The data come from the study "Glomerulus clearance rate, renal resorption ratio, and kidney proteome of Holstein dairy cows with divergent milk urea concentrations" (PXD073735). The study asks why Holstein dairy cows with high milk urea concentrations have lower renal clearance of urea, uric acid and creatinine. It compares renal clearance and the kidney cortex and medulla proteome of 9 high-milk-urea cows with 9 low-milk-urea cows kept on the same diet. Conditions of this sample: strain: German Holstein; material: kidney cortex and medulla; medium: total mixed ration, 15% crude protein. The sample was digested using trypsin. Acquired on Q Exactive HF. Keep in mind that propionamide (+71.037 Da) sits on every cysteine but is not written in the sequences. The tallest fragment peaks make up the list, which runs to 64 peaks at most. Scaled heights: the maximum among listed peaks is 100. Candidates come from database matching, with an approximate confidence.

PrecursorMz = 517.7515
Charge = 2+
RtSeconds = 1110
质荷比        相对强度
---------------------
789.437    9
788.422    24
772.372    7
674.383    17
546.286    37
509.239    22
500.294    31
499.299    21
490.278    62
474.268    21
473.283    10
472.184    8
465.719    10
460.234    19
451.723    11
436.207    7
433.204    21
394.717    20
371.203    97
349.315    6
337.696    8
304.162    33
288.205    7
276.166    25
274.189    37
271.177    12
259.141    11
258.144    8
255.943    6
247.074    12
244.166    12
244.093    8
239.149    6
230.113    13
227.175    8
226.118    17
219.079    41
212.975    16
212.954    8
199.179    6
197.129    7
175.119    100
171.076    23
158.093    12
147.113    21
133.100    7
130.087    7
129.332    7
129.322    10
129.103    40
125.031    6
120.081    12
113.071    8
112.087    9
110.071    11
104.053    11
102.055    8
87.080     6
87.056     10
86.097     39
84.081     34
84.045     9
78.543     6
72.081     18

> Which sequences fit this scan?
* DMNKLEER - confident

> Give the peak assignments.
175.119 y1, 304.162 y2, 433.204 y3, 546.286 y4, 674.383 y5, 337.696 y5^2, 788.422 y6, 394.717 y6^2, 460.234 y7^2, 247.074 b2, 158.093 y1-NH3, 451.723 y7-NH3^2, 472.184 b4-NH3, 219.079 a2, 509.239 p-NH3^2, 84.045 Imm-E-H2O, 84.081 Imm-K-NH3, 86.097 Imm-L/I, 87.056 Imm-N, 102.055 Imm-E, 104.053 Imm-M, 112.087 Imm-R-NH3

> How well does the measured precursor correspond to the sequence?
The calculated m/z equals 517.7504; accordingly, the error equals +2.1 ppm.

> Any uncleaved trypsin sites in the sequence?
Yes; the enzyme missed 1, after K4.

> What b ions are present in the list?
b2.